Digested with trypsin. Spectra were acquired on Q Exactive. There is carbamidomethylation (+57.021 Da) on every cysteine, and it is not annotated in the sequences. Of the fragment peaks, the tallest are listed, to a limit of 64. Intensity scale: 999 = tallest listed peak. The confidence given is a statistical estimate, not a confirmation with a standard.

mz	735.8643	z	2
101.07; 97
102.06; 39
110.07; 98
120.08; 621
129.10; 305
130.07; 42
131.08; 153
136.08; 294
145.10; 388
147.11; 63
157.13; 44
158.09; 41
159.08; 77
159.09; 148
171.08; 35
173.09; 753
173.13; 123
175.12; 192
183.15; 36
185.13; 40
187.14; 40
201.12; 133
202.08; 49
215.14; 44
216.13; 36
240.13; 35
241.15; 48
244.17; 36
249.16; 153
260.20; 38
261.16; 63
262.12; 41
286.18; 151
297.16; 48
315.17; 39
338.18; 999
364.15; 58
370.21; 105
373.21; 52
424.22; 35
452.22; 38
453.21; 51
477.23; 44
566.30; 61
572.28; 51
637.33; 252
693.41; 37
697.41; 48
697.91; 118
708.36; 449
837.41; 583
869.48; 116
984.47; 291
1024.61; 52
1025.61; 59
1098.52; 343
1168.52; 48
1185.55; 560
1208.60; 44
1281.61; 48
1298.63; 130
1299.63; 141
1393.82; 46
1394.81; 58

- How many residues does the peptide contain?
  13 residues long.

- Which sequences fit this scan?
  {"TALSNFEAALDYR": 0.99}

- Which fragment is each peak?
  y(1) at 175.12 | y(2) at 338.18 | y(3) at 453.21 | y(4) at 566.30 | y(5) at 637.33 | y(6) at 708.36 | y(7) at 837.41 | y(8) at 984.47 | y(9) at 1098.52 | y(10) at 1185.55 | y(11) at 1298.63 | b(2) at 173.09 | b(3) at 286.18 | b(4) at 373.21 | y(1)-NH3 at 158.09 | y(10)-NH3 at 1168.52 | y(11)-NH3 at 1281.61 | a(2) at 145.10 | int. AL-CO at 157.13 | int. LS-CO at 173.13 | int. AL at 185.13 | int. LS at 201.12 | int. SN at 202.08 | int. NF at 262.12 | int. LSN-H2O at 297.16 | int. LSN at 315.17 | immonium E at 102.06 | immonium F at 120.08 | immonium Y at 136.08 | y(11) isotope at 1299.63

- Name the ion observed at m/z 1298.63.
  That's y(11) at m/z 1298.63, in other words the last 11 residues (LSNFEAALDYR), charge 1+.